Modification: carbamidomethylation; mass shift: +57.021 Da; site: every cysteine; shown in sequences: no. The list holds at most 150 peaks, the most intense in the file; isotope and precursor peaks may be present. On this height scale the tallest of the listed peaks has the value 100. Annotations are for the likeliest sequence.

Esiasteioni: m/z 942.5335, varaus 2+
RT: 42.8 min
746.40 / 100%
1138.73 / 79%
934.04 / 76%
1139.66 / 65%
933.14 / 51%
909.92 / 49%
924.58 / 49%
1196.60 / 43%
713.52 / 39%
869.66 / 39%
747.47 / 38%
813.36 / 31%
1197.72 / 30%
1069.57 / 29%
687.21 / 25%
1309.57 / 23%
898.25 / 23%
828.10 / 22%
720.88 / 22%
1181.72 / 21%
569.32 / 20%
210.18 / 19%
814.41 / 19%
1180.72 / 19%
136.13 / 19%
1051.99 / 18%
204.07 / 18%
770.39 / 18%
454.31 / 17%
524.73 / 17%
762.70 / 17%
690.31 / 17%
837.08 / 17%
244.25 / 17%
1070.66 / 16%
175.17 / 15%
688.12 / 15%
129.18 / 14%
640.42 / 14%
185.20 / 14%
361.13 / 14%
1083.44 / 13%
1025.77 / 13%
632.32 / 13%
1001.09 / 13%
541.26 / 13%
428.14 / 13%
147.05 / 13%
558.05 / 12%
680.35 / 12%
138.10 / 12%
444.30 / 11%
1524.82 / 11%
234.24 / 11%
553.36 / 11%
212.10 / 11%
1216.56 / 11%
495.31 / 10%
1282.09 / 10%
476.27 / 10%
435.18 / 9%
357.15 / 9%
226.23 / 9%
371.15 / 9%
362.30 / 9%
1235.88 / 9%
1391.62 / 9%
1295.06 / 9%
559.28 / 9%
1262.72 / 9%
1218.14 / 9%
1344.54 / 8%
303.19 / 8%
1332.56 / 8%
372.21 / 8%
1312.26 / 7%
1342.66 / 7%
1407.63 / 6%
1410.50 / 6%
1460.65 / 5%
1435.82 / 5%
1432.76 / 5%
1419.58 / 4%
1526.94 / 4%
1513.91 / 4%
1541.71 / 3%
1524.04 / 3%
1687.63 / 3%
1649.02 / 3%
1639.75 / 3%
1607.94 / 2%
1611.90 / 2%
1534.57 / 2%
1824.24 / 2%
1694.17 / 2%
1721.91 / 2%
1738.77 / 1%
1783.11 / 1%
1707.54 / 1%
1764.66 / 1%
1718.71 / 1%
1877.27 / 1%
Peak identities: y_1 147.05 | y_3 361.13 | y_4 476.27 | y_10 1138.73 | y_13 1513.91 | y_15 1783.11 | b_3 371.15 | b_6 746.40 | b_9 1069.57 | b_10 1197.72 | b_14²⁺ 813.36 | b_15²⁺ 869.66 | y_1-H2O 129.18 | b_10-NH3 1180.72 | b_14-NH3 1607.94 | p-H2O²⁺ 933.14 | immonium Y 136.13 | b_6+i 747.47 | b_9+i 1070.66 | y_10+i 1139.66
Top hit: TIRYPDPLIKPNDTIK [0.99]
Elemental formula: C86H142N22O25; Theoretical neutral mass: 1883.0516 Da; Precursor error: +0.4 ppm; Intensity explained: 35%; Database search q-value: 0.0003; Neutral mass: 1883.052 Da; Order not shown by the fragments: I2-R3, Y4-D6, P7-I9, P11-N12

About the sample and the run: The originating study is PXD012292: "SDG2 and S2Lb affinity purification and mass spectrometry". Taxonomy: Arabidopsis thaliana. Experimental condition: material: seedlings; time: 10 days old. The protease used was trypsin. Measurements were performed with Orbitrap Fusion as the instrument. Low-resolution MS/MS; allow 0.5 m/z on fragment masses.